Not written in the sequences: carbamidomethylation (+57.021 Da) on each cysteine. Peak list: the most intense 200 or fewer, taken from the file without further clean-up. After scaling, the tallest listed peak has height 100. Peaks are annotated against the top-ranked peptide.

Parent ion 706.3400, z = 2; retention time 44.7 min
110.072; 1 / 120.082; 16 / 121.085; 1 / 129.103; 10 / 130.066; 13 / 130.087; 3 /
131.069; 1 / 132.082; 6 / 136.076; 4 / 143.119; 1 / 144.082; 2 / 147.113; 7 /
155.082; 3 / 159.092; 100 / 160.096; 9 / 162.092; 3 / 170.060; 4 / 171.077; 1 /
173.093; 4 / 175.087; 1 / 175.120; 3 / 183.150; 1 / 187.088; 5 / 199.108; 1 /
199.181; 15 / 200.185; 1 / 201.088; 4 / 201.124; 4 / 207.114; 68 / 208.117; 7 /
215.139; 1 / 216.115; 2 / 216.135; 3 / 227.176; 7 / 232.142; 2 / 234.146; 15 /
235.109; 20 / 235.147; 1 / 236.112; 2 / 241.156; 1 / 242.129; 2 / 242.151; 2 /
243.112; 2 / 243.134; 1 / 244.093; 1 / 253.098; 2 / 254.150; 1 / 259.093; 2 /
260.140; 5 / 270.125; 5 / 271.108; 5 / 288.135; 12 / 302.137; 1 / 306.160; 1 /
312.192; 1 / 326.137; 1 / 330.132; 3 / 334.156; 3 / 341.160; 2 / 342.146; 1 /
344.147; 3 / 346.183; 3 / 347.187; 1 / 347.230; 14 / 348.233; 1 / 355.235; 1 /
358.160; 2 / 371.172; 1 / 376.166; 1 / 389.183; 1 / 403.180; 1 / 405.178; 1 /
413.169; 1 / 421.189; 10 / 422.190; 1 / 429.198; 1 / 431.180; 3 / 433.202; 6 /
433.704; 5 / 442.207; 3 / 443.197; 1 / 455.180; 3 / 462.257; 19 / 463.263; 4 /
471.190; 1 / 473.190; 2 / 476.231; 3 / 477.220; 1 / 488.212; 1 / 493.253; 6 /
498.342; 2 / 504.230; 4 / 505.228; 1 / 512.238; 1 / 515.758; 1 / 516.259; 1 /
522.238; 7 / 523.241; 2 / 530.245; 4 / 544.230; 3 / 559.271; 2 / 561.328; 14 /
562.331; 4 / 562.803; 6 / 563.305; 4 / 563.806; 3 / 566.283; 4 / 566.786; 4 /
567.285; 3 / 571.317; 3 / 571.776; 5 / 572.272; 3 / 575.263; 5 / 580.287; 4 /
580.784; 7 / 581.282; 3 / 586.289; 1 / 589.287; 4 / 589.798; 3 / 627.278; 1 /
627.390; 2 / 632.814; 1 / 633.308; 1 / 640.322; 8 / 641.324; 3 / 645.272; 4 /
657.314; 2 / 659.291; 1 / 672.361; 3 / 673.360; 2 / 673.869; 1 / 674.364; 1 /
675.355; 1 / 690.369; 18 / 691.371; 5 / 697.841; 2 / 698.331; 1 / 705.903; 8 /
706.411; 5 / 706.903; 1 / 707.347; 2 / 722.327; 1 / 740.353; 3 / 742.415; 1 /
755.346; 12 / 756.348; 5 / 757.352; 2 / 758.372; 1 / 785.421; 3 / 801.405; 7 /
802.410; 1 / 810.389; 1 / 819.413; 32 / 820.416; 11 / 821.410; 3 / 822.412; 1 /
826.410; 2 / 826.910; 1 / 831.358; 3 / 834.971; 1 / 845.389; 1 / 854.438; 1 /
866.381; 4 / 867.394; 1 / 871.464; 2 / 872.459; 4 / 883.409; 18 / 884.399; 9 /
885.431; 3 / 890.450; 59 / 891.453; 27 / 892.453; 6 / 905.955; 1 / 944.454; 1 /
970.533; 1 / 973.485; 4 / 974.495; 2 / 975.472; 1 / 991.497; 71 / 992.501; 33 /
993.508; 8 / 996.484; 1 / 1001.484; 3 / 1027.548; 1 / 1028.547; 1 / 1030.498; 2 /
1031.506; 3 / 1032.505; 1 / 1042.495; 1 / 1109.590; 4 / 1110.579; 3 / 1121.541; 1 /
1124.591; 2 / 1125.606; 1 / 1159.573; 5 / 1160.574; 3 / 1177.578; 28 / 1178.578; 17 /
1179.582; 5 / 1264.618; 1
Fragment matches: 147.113 -> y1, 234.146 -> y2, 347.230 -> y3, 462.257 -> y4, 561.328 -> y5, 690.369 -> y6, 819.413 -> y7, 890.450 -> y8, 991.497 -> y9, 1177.578 -> y10, 589.287 -> y10^2, 235.109 -> b2, 421.189 -> b3, 522.238 -> b4, 129.103 -> y1-H2O, 130.087 -> y1-NH3, 216.135 -> y2-H2O, 672.361 -> y6-H2O, 801.405 -> y7-H2O, 973.485 -> y9-H2O, 1159.573 -> y10-H2O, 580.287 -> y10-H2O^2, 580.784 -> y10-NH3^2, 403.180 -> b3-H2O, 504.230 -> b4-H2O, 575.263 -> b5-H2O, 207.114 -> a2, 155.082 -> internal TA-H2O, 173.093 -> internal TA, 201.088 -> internal AE, 201.124 -> internal LS, 259.093 -> internal EE, 260.140 -> internal WT-CO, 270.125 -> internal WT-H2O, 288.135 -> internal WT, 302.137 -> internal TAE, 306.160 -> internal FW-CO, 326.137 -> internal EVD-H2O, 330.132 -> internal AEE, 334.156 -> internal FW, 344.147 -> internal EVD, 358.160 -> internal EEV, 429.198 -> internal AEEV, 431.180 -> internal TAEE, 473.190 -> internal EEVD, 488.212 -> internal WTAE, 120.082 -> Imm-F, 159.092 -> Imm-W, 121.085 -> Imm-F M+1, 160.096 -> Imm-W M+1, 208.117 -> a2 M+1, 235.147 -> y2 M+1, 236.112 -> b2 M+1, 348.233 -> y3 M+1, 422.190 -> b3 M+1, 463.263 -> y4 M+1, 523.241 -> b4 M+1, 562.331 -> y5 M+1, 581.282 -> y10-NH3^2 M+1, 673.360 -> y6-H2O M+1, 674.364 -> y6-H2O M+2, 691.371 -> y6 M+1, 802.410 -> y7-H2O M+1, 820.416 -> y7 M+1, 891.453 -> y8 M+1, 892.453 -> y8 M+2, 974.495 -> y9-H2O M+1, 992.501 -> y9 M+1, 993.508 -> y9 M+2, 1160.574 -> y10-H2O M+1, 1178.578 -> y10 M+1, 1179.582 -> y10 M+2
ID: SFWTAEEVDLSK
ID confidence: 0.99
PTMs: none
Theoretical neutral mass: 1410.6667 Da
Explained intensity: 69%
Bonds covered: 10 of 11
Neutral mass: 1410.665 Da
Order not fixed by the main ion series: S1-F2

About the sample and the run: The sample comes from Homo sapiens. Peptides were fragmented with HCD.